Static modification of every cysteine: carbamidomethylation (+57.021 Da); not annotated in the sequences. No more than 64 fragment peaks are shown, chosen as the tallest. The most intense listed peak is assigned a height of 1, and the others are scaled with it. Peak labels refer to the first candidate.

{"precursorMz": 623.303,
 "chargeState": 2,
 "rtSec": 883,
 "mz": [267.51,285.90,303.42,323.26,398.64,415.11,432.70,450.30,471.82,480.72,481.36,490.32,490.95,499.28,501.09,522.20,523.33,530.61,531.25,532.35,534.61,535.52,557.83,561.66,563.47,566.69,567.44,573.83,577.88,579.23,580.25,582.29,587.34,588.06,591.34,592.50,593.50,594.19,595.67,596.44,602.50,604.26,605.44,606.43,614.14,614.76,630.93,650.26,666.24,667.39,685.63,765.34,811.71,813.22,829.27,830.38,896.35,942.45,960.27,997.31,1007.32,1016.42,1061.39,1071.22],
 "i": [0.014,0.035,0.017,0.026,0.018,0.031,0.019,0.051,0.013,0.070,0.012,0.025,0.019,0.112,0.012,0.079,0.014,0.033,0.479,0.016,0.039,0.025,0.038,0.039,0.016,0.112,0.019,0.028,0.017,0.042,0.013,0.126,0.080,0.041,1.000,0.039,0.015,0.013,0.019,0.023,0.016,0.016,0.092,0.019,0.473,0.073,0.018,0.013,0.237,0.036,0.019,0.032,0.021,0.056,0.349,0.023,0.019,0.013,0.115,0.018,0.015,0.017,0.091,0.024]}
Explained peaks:
- 415.11: y6++
- 450.30: y3
- 480.72: y7++
- 531.25: y8++
- 566.69: y9++
- 579.23: y4
- 614.14: precursor-H2O++
- 666.24: y5
- 829.27: y6
- 830.38: y6 M+1
- 960.27: y7
- 1061.39: y8
- 1071.22: b9
Proposed peptide: LATMYSEM(+15.99)KR
Confidence: 99%
PTMs: oxidation on M8
Theoretical neutral mass: 1244.5893 Da
Backbone bonds with an ion: 8 of 9
Precursor neutral mass: 1244.591 Da
Residues the ladder does not order: M8-K9

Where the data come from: Species: Trichococcus patagoniensis. Experimental condition: strain: DSM 18806T; material: cells; treatment: growth at 30 °C; extract: French press lysate, in-gel tryptic digest; fraction: gel slice b. Proteolysis was carried out with trypsin. Fragmentation: CID; instrument: LTQ Orbitrap. Fragments were measured at unit resolution, so match them within 0.5 m/z.